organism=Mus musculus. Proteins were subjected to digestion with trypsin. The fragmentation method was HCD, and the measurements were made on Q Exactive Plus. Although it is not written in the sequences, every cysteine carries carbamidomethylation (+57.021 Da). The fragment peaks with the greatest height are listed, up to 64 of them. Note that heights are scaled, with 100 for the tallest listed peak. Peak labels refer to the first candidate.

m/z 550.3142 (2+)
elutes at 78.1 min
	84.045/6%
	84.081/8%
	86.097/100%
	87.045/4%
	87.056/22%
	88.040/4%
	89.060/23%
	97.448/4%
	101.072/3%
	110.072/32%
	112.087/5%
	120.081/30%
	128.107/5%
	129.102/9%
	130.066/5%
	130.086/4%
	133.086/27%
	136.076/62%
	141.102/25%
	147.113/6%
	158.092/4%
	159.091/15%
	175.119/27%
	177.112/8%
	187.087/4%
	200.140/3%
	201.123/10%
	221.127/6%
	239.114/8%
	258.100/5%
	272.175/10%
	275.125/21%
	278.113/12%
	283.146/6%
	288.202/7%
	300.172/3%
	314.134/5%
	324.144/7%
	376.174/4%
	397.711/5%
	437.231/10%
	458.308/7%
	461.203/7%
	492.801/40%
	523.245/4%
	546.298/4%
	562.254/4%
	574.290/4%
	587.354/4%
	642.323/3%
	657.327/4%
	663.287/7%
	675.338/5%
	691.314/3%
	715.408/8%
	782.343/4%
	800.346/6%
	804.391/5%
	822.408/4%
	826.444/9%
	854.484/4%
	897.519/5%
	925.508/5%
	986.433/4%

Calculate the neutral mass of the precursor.
It comes to 1098.614 Da, via (m/z − 1.00728) × 2.

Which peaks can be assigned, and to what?
y1+ +R = 175.119 | y4+ +LAV = 458.308 | y5+ +E = 587.354 | y6+ +Q = 715.408 | y8++ +LR = 492.801 | b5+ = 642.323 | b7+ +LA = 826.444 | b8+ +V = 925.508 | y1-NH3+ = 158.092 | y7-NH3+ = 854.484 | a1+ = 88.040 | a2+ = 201.123 | a8+ = 897.519 | imm. E-H2O = 84.045 | imm. L/I = 86.097 | imm. Q = 101.072 | imm. R-NH3 = 112.087

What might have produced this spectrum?
DLRQELAVR - high, 99%

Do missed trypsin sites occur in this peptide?
The count is 1, after R3.